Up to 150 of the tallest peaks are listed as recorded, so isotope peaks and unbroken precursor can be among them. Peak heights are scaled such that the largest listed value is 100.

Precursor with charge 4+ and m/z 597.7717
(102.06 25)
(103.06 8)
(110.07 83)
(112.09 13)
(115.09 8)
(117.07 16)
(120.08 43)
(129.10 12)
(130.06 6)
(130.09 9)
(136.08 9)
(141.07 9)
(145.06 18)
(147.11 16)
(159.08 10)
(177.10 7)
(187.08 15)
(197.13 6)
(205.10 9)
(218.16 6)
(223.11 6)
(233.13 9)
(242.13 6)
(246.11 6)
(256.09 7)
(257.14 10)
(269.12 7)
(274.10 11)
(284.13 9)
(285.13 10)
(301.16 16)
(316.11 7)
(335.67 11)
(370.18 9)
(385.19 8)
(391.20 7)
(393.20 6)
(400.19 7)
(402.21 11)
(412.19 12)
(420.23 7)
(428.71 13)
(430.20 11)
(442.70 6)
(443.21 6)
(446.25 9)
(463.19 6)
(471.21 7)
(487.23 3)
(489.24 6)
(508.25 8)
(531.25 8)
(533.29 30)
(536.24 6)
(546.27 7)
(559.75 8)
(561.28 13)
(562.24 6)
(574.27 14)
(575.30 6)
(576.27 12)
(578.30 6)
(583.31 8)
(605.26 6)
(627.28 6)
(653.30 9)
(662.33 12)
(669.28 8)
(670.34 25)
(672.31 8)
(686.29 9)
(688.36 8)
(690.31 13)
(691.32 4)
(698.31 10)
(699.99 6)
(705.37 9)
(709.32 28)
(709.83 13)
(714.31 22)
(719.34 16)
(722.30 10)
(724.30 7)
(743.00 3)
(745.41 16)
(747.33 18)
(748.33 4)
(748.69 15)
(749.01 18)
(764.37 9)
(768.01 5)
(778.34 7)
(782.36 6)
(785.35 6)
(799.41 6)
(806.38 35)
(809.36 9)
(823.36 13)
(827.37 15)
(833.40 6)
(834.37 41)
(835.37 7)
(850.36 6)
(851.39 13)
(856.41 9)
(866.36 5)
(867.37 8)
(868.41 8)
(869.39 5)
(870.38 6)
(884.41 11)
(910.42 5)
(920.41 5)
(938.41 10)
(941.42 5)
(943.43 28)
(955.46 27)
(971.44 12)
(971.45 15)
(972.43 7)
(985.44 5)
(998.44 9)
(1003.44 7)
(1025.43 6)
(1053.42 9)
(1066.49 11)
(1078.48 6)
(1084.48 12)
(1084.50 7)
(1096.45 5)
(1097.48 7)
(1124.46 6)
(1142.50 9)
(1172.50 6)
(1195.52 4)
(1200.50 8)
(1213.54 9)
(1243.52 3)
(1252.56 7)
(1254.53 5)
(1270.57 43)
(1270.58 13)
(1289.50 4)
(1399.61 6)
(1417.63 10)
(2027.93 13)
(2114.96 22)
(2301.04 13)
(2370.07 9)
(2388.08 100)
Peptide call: SGESGRPYHFGEESYREW[+15.9949]AK
Confidence: 85%
Other possibilities: none
Precursor mass error: +0.4 ppm
Intensity explained: 41%
Bond coverage: 17 of 19
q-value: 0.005
Neutral mass: 2387.058 Da
Order taken from the database: G5-R6, P7-Y8
Ions assigned:
| m/z | ion |
|---|---|
| 102.06 | E immonium |
| 110.07 | H immonium |
| 117.07 | a2 |
| 120.08 | F immonium |
| 129.10 | y1-H2O |
| 130.09 | y1-NH3 |
| 136.08 | Y immonium |
| 145.06 | b2 |
| 147.11 | y1 |
| 256.09 | b3-H2O |
| 274.10 | b3 |
| 301.16 | int SGR |
| 316.11 | int GEE |
| 402.21 | y3-H2O |
| 420.23 | y3 |
| 430.20 | int ESGR |
| 531.25 | y4-H2O |
| 559.75 | b10²⁺ |
| 574.27 | b6 |
| 627.28 | y10-NH3²⁺ |
| 653.30 | b7-H2O |
| 705.37 | y5 |
| 709.32 | y11²⁺ |
| 724.30 | b18³⁺ |
| 748.69 | y18³⁺ |
| 806.38 | a8 |
| 834.37 | b8 |
| 835.37 | b8 M+1 |
| 851.39 | y6-NH3 |
| 868.41 | y6 |
| 920.41 | b16²⁺ |
| 955.46 | y7 |
| 971.44 | b9 |
| 1066.49 | y8-H2O |
| 1084.48 | y8 |
| 1142.50 | y19-NH3²⁺ |
| 1195.52 | y9-H2O |
| 1213.54 | y9 |
| 1252.56 | y10-H2O |
| 1270.57 | y10 |
| 1399.61 | y11-H2O |
| 1417.63 | y11 |
| 2027.93 | y16 |
| 2114.96 | y17 |
| 2301.04 | y19 |

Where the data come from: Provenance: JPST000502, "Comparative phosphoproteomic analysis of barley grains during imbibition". Sample details: organism: Hordeum vulgare; strain: Golden Promise; material: embryo; extract: phosphopeptide enrichment (HAMMOC, titania). Enzyme: trypsin. Spectrometer: TripleTOF 5600.